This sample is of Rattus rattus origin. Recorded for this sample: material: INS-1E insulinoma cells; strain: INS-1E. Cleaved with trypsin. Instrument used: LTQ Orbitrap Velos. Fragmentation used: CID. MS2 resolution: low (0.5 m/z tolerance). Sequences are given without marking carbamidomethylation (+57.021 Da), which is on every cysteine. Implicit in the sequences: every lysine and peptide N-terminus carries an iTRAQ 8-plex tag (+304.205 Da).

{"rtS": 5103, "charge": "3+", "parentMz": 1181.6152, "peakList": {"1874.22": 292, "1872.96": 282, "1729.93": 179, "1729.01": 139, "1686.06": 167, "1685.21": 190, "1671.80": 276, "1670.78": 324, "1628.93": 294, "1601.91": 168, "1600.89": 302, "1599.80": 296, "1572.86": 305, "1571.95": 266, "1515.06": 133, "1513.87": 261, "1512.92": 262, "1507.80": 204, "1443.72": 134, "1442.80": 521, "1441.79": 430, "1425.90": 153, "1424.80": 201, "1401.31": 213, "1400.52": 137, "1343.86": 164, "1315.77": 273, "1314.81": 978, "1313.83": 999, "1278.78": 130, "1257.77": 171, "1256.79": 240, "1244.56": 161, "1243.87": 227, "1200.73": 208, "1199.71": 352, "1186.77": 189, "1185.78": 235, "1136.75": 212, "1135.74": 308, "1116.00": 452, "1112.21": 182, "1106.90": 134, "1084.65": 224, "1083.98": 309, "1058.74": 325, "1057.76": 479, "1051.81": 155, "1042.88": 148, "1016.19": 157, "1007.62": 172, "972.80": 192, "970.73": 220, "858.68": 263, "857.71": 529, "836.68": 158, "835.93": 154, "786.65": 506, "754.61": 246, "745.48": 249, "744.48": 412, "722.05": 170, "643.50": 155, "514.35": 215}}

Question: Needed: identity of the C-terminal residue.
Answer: Residue: arginine (R).

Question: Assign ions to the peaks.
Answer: y4 514.35; y5 643.50; y6 744.48; y7 857.71; y8 970.73; y9 1057.76; y10 1185.78; y11 1256.79; y12 1313.83; y13 1441.79; y14 1512.92; y15 1599.80; y16 1729.01; y18 1872.96; b6 1084.65; b7 1199.71; b9 1442.80; b10 2+ 786.65; b11 1670.78; b11 2+ 835.93; b14 2+ 972.80; b15 2+ 1016.19; b20 2+ 1243.87; b22 2+ 1343.86; b23 2+ 1400.52; b28 2+ 1685.21; y21 2+ or b17 2+ 1116.00; b9-H2O or y13-NH3 1424.80; b26 2+ or b10 1571.95; y6 M+1 745.48; y7 M+1 858.68; y9 M+1 1058.74; y10 M+1 1186.77; b7 M+1 1200.73; y11 M+1 1257.77; y12 M+1 1314.81; b9 M+1 1443.72; y14 M+1 1513.87; y15 M+1 1600.89; b11 M+1 1671.80; y16 M+1 1729.93

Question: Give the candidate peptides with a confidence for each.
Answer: RM(ox)VTLYDNEEVGSESAQGAQSLLTELILR
Assignment confidence: high

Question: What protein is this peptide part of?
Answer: Aspartyl aminopeptidase (Dnpep, A6JW17, Rattus norvegicus), residues 298 to 326.

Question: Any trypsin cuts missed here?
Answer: Cleavage was missed after R1, for a total of 1.

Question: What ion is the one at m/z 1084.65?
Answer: m/z 1084.65 represents b6, namely the first 6 residues (RMVTLY), charge 1+.

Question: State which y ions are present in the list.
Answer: y4, y5, y6, y7, y8, y9, y10, y11, y12, y13, y14, y15, y16 and y18.